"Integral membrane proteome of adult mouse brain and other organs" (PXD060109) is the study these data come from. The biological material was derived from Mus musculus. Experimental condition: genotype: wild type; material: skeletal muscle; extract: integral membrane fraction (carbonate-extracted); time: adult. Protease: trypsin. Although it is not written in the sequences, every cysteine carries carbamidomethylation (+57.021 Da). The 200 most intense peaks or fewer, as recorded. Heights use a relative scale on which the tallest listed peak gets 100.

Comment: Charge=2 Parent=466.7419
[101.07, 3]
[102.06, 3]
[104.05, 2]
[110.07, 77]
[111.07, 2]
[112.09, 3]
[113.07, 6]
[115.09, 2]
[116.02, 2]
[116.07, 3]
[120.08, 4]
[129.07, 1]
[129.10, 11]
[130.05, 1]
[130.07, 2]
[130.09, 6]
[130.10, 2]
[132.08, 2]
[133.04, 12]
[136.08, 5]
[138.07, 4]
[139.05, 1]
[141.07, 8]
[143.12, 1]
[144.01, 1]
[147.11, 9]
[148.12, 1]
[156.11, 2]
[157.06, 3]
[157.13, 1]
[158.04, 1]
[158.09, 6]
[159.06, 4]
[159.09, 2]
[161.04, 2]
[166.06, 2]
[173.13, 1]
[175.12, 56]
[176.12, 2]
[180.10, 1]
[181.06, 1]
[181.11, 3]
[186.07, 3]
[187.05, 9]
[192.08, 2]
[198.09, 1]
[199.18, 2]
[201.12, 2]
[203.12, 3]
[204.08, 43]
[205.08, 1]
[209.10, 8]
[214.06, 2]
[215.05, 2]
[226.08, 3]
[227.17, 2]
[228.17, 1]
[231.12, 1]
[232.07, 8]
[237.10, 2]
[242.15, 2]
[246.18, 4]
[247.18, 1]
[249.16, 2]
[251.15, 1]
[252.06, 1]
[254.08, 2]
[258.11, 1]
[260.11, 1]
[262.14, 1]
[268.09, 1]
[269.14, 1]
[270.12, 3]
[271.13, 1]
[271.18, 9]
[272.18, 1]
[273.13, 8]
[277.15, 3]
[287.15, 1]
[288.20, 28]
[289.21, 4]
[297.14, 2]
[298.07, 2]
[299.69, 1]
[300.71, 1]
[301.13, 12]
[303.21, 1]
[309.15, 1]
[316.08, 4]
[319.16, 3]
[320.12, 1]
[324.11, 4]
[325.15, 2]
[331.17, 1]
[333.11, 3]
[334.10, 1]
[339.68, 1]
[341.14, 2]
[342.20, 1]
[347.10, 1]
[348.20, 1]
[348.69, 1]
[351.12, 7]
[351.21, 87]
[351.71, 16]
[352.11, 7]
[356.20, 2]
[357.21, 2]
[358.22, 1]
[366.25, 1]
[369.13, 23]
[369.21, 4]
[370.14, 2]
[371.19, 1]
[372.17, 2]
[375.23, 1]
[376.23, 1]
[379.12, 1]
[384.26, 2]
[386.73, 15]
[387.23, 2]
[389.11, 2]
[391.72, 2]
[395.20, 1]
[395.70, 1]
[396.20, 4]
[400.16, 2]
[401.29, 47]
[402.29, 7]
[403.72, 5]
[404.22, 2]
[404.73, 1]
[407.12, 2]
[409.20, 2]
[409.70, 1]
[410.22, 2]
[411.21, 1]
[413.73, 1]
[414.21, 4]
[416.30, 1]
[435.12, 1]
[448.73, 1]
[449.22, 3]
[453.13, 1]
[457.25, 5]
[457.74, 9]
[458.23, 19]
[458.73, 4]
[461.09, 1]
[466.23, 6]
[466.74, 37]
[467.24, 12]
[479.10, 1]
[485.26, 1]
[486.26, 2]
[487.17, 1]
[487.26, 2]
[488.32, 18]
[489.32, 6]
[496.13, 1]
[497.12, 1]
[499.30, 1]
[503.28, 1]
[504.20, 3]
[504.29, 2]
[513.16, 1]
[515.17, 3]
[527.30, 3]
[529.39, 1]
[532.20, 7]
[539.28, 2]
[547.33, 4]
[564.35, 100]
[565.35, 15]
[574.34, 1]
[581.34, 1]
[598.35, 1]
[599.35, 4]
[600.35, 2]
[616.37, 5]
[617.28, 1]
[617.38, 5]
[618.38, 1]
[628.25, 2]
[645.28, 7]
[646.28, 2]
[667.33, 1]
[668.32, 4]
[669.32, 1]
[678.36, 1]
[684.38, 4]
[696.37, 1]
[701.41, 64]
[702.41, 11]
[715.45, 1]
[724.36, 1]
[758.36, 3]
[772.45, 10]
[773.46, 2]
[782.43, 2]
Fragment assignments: 110.07: H immonium; 111.07: H immonium isotope; 112.09: R-NH3 immonium; 133.04: a1; 136.08: Y immonium; 158.09: y1-NH3; 175.12: y1; 176.12: y1 isotope; 181.11: internal AH-CO; 199.18: internal LI-CO; 204.08: a2; 205.08: a2 isotope; 209.10: internal AH; 214.06: b2-H2O; 227.17: internal LI; 232.07: b2; 249.16: internal YL-CO; 271.18: y2-NH3; 273.13: internal HY-CO; 277.15: internal YL; 288.20: y2; 289.21: y2 isotope; 301.13: internal HY; 341.14: a3; 351.12: b3-H2O; 351.21: y5++; 351.71: y5++ isotope; 369.13: b3; 370.14: b3 isotope; 372.17: internal AHY; 384.26: y3-NH3; 386.73: y6++; 387.23: y6++ isotope; 401.29: y3; 402.29: y3 isotope; 414.21: internal HYL; 457.74: parent-H2O++; 458.23: parent-NH3++; 458.73: parent-NH3++ isotope; 466.74: parent++; 467.24: parent++ isotope; 504.20: a4; 527.30: internal HYLI; 532.20: b4; 547.33: y4-NH3; 564.35: y4; 565.35: y4 isotope; 617.28: a5; 645.28: b5; 646.28: b5 isotope; 684.38: y5-NH3; 701.41: y5; 702.41: y5 isotope; 758.36: b6; 772.45: y6
Putative peptide: CAHYLIR (0.99)
Modified residues: only the fixed ones; Calculated monoisotopic mass: 931.4698 Da; Explained intensity: 71%; Cleavages seen: 6 of 6; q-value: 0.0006; Organism: Mus musculus; Specificity: one end was not made by the enzyme; Order taken from the database: none